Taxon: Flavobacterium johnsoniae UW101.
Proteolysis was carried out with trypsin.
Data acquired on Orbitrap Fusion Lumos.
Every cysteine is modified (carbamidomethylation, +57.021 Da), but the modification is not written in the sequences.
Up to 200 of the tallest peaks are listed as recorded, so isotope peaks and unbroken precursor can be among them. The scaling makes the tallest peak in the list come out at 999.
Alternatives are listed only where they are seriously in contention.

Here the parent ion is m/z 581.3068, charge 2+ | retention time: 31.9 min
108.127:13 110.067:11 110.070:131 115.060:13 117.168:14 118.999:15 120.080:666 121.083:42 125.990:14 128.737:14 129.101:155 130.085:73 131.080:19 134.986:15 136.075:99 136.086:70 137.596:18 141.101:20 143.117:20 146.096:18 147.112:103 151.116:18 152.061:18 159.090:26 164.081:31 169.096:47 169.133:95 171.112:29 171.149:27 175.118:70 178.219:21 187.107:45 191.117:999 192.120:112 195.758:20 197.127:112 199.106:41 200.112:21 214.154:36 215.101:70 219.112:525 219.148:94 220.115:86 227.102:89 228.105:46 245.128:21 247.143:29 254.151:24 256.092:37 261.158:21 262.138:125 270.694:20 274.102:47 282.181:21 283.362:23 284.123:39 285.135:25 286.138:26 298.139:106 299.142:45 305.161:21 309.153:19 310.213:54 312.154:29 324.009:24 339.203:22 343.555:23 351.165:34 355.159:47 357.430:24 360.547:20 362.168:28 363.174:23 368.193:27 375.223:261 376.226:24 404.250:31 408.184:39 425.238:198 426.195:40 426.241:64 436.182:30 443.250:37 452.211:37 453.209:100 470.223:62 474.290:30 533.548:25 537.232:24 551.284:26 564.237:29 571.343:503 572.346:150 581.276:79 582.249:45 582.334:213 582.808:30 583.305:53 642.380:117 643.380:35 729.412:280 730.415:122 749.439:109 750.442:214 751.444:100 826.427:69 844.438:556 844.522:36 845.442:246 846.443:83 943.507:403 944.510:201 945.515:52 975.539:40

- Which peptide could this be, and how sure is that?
  AFVDSAPVLDK - confident, 99%

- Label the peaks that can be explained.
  {"191.117": "a2+", "120.080": "imm. F", "844.438": "y8+", "219.112": "b2+", "571.343": "y5+", "943.507": "y9+", "729.412": "y7+", "375.223": "y3+", "845.442": "y8+ isotope", "944.510": "y9+ isotope", "425.238": "internal-PVLD", "129.101": "y1-H2O+", "572.346": "y5+ isotope", "262.138": "y2+", "730.415": "y7+ isotope", "642.380": "y6+", "192.120": "a2+ isotope", "197.127": "internal-PV", "147.112": "y1+", "169.133": "internal-PV-CO", "219.148": "internal-FV-CO", "220.115": "b2+ isotope", "846.443": "y8+ 2nd isotope", "130.085": "y1-NH3+", "215.101": "internal-VD", "826.427": "y8-H2O+", "426.241": "internal-PVLD isotope", "310.213": "internal-PVL", "945.515": "y9+ 2nd isotope", "274.102": "internal-DSA", "169.096": "internal-AP", "187.107": "internal-VD-CO", "121.083": "imm. F isotope", "256.092": "internal-DSA-H2O", "643.380": "y6+ isotope", "474.290": "y4+", "247.143": "internal-FV", "362.168": "internal-FVD", "376.226": "y3+ isotope", "141.101": "internal-AP-CO"}

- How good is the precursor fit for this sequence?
  By calculation the m/z is 581.3111, which means an error of -7.5 ppm.